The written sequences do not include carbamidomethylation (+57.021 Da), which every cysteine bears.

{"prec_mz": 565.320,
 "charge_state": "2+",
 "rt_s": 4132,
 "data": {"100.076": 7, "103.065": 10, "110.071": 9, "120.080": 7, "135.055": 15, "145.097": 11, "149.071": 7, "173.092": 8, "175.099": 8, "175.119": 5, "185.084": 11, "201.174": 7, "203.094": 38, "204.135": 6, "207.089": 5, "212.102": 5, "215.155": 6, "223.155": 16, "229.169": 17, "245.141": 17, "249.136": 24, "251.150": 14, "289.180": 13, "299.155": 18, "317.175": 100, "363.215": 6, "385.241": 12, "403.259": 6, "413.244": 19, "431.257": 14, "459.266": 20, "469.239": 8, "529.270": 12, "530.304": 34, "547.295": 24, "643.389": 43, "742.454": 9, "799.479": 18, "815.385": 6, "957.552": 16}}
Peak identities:
y(1)	175.12
y(5)	459.27
y(6)	530.30
y(7)	643.39
y(8)	742.45
y(9)	799.48
y(11)	957.55
b(2)	173.09
y(8)-NH3++	363.22
b(3)-H2O	212.10
b(6)-H2O	469.24
a(2)	145.10
Putative peptide: ATGTGVIAGGAVR [firm]
Chemical formula: C47H84N16O16; Monoisotopic mass: 1128.6251 Da; Share of listed intensity explained: 29%; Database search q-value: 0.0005; Cleavage: one end was not made by the enzyme; Order taken from the database: A1-T2, G3-T4, G9-V12

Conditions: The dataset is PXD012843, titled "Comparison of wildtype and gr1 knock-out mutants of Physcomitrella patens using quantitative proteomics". The biological source of the sample is Physcomitrium patens. Conditions of this sample: material: protonema; treatment: high light; time: 1 h; mixed genotypes: wild type background (plastid roGFP2 sensor line) and gr1 knockout. Proteolysis was carried out with trypsin. Precursors were fragmented using HCD; instrument: Q Exactive.